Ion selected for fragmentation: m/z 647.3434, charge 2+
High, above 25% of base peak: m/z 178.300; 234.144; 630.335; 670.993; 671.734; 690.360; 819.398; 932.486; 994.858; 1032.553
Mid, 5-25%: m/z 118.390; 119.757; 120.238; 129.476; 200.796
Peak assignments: y2 at 234.144; b5 at 690.360; b6 at 819.398; b7 at 932.486
Plausible peptides:
1. [+57.0215]-RLTFDEIQSK	long shot, 35%
Observed mass: 1292.672 Da

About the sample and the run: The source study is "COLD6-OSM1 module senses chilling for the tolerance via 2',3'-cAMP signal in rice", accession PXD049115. Sample source (organism): Oryza sativa. The study looks for proteins that interact with the rice chilling sensor COLD6. Chilling-treated seedlings of a transgenic line expressing COLD6ind-GFP were used for anti-GFP co-immunoprecipitation followed by mass spectrometry, in two independent experiments. Proteins were proteolysed with trypsin. The fragmentation method was HCD, and the measurements were made on Orbitrap Fusion Lumos.